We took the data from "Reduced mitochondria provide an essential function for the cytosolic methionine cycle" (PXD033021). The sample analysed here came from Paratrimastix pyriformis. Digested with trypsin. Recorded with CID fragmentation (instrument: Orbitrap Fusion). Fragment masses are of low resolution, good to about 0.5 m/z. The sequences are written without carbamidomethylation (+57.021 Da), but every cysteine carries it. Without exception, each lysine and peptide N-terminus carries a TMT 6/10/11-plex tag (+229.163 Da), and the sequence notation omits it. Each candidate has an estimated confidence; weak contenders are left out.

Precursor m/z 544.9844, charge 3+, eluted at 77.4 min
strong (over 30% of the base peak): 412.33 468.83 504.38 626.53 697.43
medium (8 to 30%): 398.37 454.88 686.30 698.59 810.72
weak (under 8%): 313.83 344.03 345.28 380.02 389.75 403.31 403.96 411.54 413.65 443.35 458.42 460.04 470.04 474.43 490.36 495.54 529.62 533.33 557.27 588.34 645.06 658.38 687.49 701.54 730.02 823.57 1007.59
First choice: NVNEHLAPALIGR - near certain, 99%
Molecular formula: C69[13C]4H122N21[15N]O20 | Bond coverage: 7 of 12 | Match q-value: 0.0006 | Observed mass: 1631.931 Da | Stretches of unproven order: N1-N3, P8-A9, I11-R13
Peak annotations: 313.83 (y6++); 412.33 (b5++); 458.42 (y4); 460.04 (b6-H2O++); 468.83 (b6++); 474.43 (y9++); 495.54 (b7-H2O++); 504.38 (b7++); 557.27 (b3); 626.53 (y6); 645.06 (b10++); 686.30 (b4); 687.49 (b4 iso1); 697.43 (y7); 698.59 (y7 iso1); 810.72 (y8); 823.57 (b5)